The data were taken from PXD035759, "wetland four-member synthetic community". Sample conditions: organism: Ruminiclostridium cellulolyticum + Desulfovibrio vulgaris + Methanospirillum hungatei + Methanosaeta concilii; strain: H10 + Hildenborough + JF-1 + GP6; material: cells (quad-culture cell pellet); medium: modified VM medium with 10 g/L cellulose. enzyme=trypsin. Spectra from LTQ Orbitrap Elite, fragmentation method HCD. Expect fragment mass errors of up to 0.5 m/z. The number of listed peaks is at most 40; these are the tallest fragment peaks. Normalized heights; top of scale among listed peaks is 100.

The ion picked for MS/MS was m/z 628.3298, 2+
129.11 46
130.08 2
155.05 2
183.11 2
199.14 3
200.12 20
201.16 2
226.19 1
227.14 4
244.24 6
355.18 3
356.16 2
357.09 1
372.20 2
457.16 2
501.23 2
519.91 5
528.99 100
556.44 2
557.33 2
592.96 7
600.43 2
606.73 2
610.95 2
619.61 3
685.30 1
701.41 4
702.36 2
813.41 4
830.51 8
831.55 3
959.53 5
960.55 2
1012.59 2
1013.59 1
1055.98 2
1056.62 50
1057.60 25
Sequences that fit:
1) AKPEQ(+0.98)TVEQPK, probability 85%
2) something unlisted, probability 15%
Modifications: deamidation on Q5
Chemical formula: C54H90N14O20
Monoisotopic mass: 1254.6456 Da
Error: -0.4 ppm
Explained intensity: 92%
Precursor neutral mass: 1254.645 Da
Residues the ladder does not order: P10-K11
Interpreted peaks: y9^2 528.99 | y9 1056.62 | y1-H2O 129.11 | y9 iso1 1057.60 | b2 200.12 | y7 830.51 | y10^2 592.96 | y2 244.24 | y9-H2O^2 519.91 | y8 959.53 | y2-NH3 227.14 | y6 701.41 | y7-NH3 813.41 | y7 iso1 831.55 | p-H2O^2 619.61 | y3-NH3 355.18 | b9 1012.59 | y5 600.43 | y3 372.20 | y4 501.23 | y8 iso1 960.55 | y6 iso1 702.36 | b9 iso1 1013.59 | y2-H2O 226.19